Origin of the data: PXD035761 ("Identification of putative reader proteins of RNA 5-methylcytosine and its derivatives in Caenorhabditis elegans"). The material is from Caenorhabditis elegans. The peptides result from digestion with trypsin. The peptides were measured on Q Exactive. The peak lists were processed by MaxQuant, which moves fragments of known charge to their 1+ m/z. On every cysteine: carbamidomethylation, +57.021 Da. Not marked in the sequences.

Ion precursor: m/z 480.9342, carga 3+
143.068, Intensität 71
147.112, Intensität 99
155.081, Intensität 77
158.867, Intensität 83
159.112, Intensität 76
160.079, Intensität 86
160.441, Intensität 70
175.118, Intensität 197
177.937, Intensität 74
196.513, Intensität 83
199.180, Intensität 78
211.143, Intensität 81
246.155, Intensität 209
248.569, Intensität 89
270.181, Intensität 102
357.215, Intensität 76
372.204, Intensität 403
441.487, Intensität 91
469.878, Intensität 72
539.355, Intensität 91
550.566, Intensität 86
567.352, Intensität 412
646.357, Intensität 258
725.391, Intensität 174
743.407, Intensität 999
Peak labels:
y1 +R 175.12
y2 +A 246.16
y6 646.36
y7 +P 743.41
y7 2+ 372.20
b3 +KID 357.22
b5 +PI 567.35
y7-H2O 725.39
a5 539.36
int. PG 155.08
int. PI 211.14
Candidates, best first:
  KIDPIMPGTLEAR 0.99
Modifications: none; Formula: C63H109N17O19S; Calculated mass: 1439.7806 Da; Precursor error: +0.1 ppm; Bond coverage: 6 of 12; From protein: Zygote defective protein 9 (zyg-9, G5EEM5); Residues the ladder does not order: K1-D3, P4-I5, G8-E11